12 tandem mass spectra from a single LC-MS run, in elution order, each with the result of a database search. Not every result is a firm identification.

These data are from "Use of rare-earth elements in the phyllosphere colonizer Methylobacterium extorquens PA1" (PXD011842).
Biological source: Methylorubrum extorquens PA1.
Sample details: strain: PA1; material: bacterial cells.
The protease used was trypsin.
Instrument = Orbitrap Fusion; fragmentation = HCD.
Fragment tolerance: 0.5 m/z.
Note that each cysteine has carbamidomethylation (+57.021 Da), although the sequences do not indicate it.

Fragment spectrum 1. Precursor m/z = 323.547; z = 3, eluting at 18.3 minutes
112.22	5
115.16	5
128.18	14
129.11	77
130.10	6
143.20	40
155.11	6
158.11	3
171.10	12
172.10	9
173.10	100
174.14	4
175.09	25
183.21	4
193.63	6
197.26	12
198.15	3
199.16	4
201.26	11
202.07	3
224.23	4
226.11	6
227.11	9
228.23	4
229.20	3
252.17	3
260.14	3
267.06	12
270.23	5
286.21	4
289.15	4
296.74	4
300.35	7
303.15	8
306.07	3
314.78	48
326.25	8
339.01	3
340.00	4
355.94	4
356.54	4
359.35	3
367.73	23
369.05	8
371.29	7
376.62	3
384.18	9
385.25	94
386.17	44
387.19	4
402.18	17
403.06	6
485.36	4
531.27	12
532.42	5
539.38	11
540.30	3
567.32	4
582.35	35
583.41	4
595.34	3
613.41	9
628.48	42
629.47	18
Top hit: VKLPEVKR
Conf.: 0.90
Calculated monoisotopic mass: 967.6179 Da | Bonds covered: 5 of 7 | Stretches of unproven order: V1-L3
Interpreted peaks:
- b3^2+, 171.10
- y1, 175.09
- y2, 303.15
- y5^2+, 314.78
- y3-H2O, 384.18
- y3-NH3, 385.25
- y3, 402.18
- y3 isotope, 403.06
- y4, 531.27
- y4 isotope, 532.42
- b5, 567.32
- y5, 628.48
- y5 isotope, 629.47

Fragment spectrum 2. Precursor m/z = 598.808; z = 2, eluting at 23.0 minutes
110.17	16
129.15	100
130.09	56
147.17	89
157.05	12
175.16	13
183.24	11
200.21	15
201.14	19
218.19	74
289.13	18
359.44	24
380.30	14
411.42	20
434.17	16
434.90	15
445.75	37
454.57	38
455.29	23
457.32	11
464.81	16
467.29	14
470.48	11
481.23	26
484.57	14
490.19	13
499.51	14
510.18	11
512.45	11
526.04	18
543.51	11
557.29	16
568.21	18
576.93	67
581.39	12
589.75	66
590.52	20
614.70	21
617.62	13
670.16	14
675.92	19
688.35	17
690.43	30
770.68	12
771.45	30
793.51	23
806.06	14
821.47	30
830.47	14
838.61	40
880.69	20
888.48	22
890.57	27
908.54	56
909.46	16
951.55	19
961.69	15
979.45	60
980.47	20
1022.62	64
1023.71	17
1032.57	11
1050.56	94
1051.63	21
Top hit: unknown

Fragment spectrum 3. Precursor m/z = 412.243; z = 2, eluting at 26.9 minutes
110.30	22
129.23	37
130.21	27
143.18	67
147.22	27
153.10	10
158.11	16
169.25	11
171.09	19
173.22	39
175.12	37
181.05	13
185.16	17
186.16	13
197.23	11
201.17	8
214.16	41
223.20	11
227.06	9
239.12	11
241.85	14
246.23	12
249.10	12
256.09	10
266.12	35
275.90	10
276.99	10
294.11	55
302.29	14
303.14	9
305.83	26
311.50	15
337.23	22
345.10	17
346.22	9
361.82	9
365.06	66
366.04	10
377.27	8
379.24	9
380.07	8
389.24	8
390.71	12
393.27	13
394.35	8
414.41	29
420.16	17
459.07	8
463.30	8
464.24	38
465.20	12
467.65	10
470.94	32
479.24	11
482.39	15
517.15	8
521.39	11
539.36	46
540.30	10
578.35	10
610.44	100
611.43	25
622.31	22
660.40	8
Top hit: AAAPLPGAR
Conf.: 0.65
Interpreted peaks:
- b2, 143.18
- y1, 175.12
- b3, 214.16
- y2, 246.23
- b6, 521.39
- b7, 578.35
- y6, 610.44
- y6 isotope, 611.43

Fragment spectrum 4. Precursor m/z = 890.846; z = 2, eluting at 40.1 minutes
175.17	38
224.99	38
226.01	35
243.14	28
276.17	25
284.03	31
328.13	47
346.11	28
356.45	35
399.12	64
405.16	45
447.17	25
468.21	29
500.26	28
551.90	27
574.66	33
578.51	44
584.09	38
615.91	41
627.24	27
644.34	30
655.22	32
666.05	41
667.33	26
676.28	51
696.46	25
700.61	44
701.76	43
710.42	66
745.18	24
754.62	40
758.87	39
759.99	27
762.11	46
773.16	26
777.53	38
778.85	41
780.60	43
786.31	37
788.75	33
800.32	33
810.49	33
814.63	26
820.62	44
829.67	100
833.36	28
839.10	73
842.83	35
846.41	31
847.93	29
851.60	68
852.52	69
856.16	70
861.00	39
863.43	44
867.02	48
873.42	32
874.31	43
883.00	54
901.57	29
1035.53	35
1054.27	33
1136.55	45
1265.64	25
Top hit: none found

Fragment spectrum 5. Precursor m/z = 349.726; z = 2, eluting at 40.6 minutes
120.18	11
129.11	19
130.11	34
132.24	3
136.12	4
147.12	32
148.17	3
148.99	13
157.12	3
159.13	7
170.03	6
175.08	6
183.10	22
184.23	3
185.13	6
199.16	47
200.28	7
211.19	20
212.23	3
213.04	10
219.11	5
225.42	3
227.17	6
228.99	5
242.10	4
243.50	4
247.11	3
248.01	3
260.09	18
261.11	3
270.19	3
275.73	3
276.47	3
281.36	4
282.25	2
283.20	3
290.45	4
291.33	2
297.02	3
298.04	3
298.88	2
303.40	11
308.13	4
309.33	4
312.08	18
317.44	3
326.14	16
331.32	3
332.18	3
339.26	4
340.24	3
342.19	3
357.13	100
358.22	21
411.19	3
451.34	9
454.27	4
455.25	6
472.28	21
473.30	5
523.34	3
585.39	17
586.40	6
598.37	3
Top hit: unassigned

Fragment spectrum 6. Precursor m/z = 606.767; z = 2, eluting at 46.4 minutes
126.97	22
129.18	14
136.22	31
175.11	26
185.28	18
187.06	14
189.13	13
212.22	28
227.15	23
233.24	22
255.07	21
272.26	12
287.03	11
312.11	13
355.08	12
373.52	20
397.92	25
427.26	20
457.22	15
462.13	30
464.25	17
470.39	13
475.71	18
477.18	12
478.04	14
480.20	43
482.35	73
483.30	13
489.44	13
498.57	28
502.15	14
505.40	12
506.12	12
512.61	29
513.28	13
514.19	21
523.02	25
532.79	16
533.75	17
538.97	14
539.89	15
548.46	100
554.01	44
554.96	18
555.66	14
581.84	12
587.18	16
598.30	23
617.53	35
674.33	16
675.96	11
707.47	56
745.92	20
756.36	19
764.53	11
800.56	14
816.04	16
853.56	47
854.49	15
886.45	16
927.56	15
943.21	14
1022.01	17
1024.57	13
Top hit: no reliable match

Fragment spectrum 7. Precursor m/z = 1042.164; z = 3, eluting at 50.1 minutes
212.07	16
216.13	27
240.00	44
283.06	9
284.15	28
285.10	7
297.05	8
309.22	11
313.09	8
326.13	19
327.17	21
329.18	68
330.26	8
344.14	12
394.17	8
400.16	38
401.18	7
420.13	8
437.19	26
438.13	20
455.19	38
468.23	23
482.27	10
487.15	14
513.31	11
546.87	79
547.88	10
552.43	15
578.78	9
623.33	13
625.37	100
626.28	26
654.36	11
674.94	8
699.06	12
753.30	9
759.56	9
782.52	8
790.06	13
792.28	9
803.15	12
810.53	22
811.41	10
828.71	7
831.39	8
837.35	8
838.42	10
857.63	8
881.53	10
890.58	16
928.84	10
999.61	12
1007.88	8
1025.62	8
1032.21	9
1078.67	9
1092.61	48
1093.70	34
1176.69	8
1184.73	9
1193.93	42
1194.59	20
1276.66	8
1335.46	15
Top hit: no confident match

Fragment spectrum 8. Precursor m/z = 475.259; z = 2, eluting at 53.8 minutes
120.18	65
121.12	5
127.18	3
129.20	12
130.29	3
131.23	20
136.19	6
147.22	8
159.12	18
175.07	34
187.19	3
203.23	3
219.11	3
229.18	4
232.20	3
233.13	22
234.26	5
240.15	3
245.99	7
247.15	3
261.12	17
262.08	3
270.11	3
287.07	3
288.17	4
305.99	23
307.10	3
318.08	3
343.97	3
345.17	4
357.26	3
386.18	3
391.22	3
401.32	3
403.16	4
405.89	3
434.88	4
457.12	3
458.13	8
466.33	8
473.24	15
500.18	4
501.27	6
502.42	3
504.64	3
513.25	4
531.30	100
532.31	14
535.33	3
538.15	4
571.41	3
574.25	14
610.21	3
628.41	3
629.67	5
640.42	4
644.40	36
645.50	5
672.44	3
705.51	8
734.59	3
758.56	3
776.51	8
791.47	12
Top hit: SAFLGALDR
Conf.: 0.85
Calculated monoisotopic mass: 948.5029 Da | Bonds covered: 5 of 8 | Stretches of unproven order: S1-A2, G5-A6, L7-D8
Interpreted peaks:
- Imm-F, 120.18
- a2, 131.23
- b2, 159.12
- y1, 175.07
- b3-H2O, 288.17
- b3, 305.99
- y3-NH3, 386.18
- a4, 391.22
- b4-H2O, 401.32
- y3, 403.16
- b5-H2O, 458.13
- y5-H2O, 513.25
- y5, 531.30
- y5 isotope, 532.31
- y6, 644.40
- y6 isotope, 645.50
- y7, 791.47

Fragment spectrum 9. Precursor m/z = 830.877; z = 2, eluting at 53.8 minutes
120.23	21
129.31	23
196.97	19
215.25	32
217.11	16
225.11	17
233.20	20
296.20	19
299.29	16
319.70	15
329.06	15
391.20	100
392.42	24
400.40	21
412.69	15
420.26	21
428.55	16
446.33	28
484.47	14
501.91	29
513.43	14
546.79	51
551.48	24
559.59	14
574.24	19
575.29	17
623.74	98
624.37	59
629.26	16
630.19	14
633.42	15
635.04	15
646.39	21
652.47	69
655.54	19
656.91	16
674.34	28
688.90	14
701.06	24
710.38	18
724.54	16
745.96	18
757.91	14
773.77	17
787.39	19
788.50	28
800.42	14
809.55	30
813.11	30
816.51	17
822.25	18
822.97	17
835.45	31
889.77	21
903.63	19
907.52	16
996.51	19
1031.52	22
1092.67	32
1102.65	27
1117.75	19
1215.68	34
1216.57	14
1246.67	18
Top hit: EIDGPGPCGMQQPFK
Conf.: 0.90
Calculated monoisotopic mass: 1659.7385 Da | Bonds covered: 5 of 14 | Stretches of unproven order: E1-D3, P5-G6, P7-C8, G9-Q12, P13-K15
Interpreted peaks:
- Imm-F, 120.23
- a2, 215.25
- b2-H2O, 225.11
- y3, 391.20
- y9^2+, 546.79
- y11^2+, 623.74
- y12^2+, 652.47
- y7, 835.45
- b10-H2O, 996.51
- y9, 1092.67
- y11, 1246.67

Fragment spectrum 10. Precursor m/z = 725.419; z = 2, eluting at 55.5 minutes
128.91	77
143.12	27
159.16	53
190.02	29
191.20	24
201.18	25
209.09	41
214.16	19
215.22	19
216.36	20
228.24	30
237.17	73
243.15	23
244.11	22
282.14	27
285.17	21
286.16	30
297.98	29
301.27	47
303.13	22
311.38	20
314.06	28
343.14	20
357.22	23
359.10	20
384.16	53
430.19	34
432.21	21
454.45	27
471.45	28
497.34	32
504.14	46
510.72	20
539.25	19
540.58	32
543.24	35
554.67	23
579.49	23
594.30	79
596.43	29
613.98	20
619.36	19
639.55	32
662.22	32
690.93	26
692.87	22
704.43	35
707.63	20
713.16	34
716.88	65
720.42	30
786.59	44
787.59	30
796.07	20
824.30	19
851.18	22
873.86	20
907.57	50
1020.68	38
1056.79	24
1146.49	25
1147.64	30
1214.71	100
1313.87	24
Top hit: ARRLPPSELPSAR
Conf.: 0.60
Interpreted peaks:
- b2, 228.24
- b3, 384.16
- y4, 430.19
- b8^2+, 454.45
- b4, 497.34
- y5, 543.24
- b5, 594.30
- b8, 907.57
- b9, 1020.68

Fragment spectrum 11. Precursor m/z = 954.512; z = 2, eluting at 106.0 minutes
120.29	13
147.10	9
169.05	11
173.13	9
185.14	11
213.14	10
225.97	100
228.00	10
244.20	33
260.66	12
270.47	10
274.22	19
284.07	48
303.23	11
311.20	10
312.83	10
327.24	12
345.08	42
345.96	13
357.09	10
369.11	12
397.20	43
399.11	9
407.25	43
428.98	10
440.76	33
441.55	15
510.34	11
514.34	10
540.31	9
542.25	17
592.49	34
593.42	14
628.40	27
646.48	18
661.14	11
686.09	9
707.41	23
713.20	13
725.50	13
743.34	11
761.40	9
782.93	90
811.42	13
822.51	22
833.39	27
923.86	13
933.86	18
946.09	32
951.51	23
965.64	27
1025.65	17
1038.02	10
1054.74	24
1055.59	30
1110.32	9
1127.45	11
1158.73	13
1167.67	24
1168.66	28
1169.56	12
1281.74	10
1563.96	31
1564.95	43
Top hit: no reliable match

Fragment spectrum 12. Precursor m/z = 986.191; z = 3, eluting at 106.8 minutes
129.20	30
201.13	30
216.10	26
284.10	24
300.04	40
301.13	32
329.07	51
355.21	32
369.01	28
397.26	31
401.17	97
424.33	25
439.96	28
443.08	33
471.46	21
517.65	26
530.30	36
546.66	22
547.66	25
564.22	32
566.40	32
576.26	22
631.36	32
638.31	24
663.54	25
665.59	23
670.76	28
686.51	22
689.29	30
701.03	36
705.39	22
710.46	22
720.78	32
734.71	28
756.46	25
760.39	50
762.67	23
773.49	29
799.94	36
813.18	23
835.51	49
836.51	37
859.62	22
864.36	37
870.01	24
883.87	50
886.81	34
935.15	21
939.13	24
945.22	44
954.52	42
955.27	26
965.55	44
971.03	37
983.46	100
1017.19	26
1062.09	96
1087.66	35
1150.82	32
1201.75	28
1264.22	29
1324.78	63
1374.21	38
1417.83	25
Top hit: SLVYTTGLPPASAAAALTALDIVETEPER
Conf.: 0.90
Calculated monoisotopic mass: 2955.5441 Da | Bonds covered: 11 of 28 | Stretches of unproven order: S1-L2, V3-T5, T6-L8, P9-A14, A16-L20, D21-I22, P27-R29
Interpreted peaks:
- b2, 201.13
- y3, 401.17
- y4, 530.30
- b5, 564.22
- y5, 631.36
- b14^2+, 665.59
- b15^2+, 701.03
- b7-NH3, 705.39
- y6, 760.39
- b8, 835.51
- y7, 859.62
- b19-H2O^2+, 870.01
- y9, 1087.66